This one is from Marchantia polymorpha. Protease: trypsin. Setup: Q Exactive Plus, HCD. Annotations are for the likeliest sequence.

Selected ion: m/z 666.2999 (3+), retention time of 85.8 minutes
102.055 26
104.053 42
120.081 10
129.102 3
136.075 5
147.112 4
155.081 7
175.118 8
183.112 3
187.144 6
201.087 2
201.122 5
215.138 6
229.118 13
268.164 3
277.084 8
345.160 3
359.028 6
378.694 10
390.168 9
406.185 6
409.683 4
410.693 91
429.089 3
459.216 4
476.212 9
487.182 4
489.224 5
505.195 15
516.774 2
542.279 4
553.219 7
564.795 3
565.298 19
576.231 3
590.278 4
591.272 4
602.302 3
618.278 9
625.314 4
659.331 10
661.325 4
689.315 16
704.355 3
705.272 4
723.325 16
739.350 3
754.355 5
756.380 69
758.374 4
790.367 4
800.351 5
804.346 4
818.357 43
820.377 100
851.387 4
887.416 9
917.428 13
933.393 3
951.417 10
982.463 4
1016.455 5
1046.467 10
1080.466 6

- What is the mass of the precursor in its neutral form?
  From (m/z − 1.00728) × 3 we get 1995.878 Da.

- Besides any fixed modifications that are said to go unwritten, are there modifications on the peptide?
  Reportable modification: yes; oxidation on M1, oxidation on M14 and carbamidomethylation on C16.

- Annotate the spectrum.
  E immonium 102.055, M immonium 104.053, internal-PG 155.081, y1 175.118, internal-AE 201.087, internal-LD-CO 201.122, internal-LD 229.118, internal-PGL 268.164, b2 277.084, y7-CH4SO++ 378.694, b3 390.168, y3 406.185, y7++ 410.693, y8++ 476.212, b4-H2O 487.182, y4-CH4SO 489.224, b4 505.195, y4 553.219, y5-CH4SO 602.302, b5 618.278, b6-CH4SO 625.314, y6-CH4SO 659.331, a6 661.325, b6 689.315, y6 723.325, b7-CH4SO 754.355, y7-CH4SO 756.380, a7 790.367, b7-H2O 800.351, b7 818.357, y7 820.377, y8-CH4SO 887.416, b8 917.428, y8 951.417, b9-CH4SO 982.463, y9-CH4SO 1016.455, b9 1046.467, y9 1080.466

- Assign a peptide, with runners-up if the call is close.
  M[Oxidation]ELDLAEVEMPGLM[Oxidation]AC[Carbamidomethyl]R
Confidence: 0.99

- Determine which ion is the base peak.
  The m/z 820.377 peak is y7, meaning the last 7 residues (PGLMACR), charge 1+.

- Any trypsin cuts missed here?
  Zero missed sites.

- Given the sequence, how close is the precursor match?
  The mass error is +0.2 ppm, as the calculated m/z is 666.2997.